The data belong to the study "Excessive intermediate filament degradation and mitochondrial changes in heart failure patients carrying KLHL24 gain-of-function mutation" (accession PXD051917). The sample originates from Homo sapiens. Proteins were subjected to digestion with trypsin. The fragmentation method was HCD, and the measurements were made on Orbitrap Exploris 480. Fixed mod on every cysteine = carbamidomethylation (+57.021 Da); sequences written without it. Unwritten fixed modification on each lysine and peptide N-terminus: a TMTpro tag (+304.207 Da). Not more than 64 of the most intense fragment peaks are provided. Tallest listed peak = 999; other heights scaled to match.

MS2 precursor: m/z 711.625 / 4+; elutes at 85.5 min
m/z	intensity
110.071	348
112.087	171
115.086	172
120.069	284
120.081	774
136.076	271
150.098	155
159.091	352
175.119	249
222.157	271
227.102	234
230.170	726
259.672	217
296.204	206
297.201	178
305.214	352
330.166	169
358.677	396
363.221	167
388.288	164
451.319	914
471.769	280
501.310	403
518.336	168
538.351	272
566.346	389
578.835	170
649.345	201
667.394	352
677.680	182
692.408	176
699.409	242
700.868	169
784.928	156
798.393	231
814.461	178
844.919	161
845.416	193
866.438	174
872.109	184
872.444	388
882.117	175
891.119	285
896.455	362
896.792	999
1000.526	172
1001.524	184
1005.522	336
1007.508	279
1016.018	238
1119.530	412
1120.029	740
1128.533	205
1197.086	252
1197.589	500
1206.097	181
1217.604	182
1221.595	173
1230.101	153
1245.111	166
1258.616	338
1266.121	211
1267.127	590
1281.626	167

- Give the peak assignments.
    112.09 imm(R-NH3)
  120.08 imm(F)
  159.09 imm(W)
  259.67 b2++
  305.21 tag ion
  451.32 y1+
  471.77 b6++
  501.31 b2-NH3+
  518.34 b2+
  566.35 y2+
  578.84 b8++
  667.39 y3+
  699.41 b4-NH3+
  784.93 b11-NH3++
  798.39 b18+++
  814.46 y4+
  1000.53 y6+
  1001.52 y6+ isotope
  1197.09 b18++
  1197.59 b18++ isotope
  1258.62 y8+

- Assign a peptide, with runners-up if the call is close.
  GRPTPEITWSREEGEFTDK, probability 99%

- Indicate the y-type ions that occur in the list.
  y1, y2, y3, y4, y6 and y8.

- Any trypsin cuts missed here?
  Yes; the enzyme missed 1, after R11.

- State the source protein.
  Titin (TTN, Q8WZ42), residues 24977 to 24995.